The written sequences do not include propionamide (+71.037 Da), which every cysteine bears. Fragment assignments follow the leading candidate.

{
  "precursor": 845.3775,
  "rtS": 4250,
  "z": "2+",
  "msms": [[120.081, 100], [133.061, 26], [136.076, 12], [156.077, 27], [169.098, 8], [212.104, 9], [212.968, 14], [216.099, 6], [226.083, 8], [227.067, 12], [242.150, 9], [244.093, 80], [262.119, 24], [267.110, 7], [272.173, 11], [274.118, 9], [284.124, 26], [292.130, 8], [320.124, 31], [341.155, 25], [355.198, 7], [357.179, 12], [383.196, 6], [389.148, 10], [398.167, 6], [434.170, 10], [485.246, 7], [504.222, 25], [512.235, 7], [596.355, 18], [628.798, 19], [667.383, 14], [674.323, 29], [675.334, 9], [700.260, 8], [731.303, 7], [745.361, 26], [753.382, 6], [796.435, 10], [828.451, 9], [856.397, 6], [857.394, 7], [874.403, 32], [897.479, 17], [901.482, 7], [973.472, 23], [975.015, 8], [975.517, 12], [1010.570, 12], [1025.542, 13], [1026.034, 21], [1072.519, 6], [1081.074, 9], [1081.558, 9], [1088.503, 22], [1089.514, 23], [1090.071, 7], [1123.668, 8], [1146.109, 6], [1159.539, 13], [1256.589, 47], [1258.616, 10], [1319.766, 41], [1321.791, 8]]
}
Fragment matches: y1+ (156.077); y3+ (341.155); y4+ (504.222); y6+ (674.323); y7+ (745.361); y8+ (874.403); y9+ (973.472); y10+ (1088.503); y11+ (1159.539); y12+ (1256.589); y12++ (628.798); b3+ (320.124); b4+ (434.170); y2-NH3+ (267.110); y8-H2O+ (856.397); b7-NH3+ (700.260); a3+ (292.130); int. PA (169.098); int. NP (212.104); int. AGL (242.150); int. FN (262.119); int. PAD (284.124); int. VEAG (357.179); int. NPAD (398.167); int. PADVE (512.235); immonium F (120.081); immonium Y (136.076); y10+ M+1 (1089.514)
Peptide call: DGFNPADVEAGLYGQH
Assignment confidence: confident
Mods: none
Monoisotopic mass: 1688.7431 Da
Precursor error: -1.5 ppm
From protein: Methanethiol oxidase (SELENBP1, Q2KJ32)
Residues: 212-227
Residues the ladder does not order: D1-F3, G11-L12, G14-Q15

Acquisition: Species sampled: Bos taurus. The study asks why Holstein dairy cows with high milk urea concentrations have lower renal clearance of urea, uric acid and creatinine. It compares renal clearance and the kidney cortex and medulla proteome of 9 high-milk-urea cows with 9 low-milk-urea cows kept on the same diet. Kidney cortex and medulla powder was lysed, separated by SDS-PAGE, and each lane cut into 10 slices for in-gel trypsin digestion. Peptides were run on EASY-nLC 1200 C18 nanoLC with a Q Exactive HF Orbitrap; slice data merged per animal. Recorded for this sample: strain: German Holstein; material: kidney cortex and medulla; medium: total mixed ration, 15% crude protein. Cleavage enzyme: trypsin. Data were collected on Q Exactive HF.